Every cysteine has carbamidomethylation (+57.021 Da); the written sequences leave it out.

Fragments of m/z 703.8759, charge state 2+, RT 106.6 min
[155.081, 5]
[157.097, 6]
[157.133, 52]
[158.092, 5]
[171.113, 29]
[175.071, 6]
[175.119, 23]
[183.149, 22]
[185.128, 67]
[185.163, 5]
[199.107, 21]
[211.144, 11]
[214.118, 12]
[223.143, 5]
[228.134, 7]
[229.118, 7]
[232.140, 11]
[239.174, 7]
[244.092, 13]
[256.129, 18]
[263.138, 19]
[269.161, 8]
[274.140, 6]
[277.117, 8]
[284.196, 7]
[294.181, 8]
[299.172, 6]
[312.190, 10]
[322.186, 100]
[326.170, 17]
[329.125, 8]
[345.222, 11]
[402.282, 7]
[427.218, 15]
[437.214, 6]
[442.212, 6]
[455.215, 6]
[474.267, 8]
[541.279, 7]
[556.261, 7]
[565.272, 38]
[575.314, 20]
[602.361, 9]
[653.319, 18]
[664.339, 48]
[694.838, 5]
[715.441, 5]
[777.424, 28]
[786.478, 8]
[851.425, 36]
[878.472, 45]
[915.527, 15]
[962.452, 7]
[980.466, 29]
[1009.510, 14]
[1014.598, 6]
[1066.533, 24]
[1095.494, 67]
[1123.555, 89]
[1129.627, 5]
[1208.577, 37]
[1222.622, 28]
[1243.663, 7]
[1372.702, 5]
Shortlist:
1) ALVGGMTIVGADFR | near certain, 99%
Theoretical neutral mass: 1405.7388 Da | Precursor error: -1.1 ppm | Explained intensity: 51% | Protein's organism: Ruegeria pomeroyi | Observed mass: 1405.737 Da | Residues the ladder does not order: A1-L2, G10-A11
Fragment annotation:
157.097: internal VG
157.133: a2+
158.092: y1-NH3+
175.119: y1+
185.128: b2+
214.118: internal VGG
228.134: internal VGA
244.092: internal GAD
284.196: b3+
322.186: y2+
437.214: y3+
565.272: y5+
664.339: y6+
777.424: y7+
878.472: y8+
1009.510: y9+
1066.533: y10+
1123.555: y11+
1222.622: y12+

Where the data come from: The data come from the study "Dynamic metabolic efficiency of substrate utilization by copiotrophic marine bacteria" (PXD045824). The study's record names Alteromonas macleodii and Ruegeria pomeroyi DSS-3. The protein sample was treated with trypsin for digestion. The peptides were measured on Orbitrap Fusion.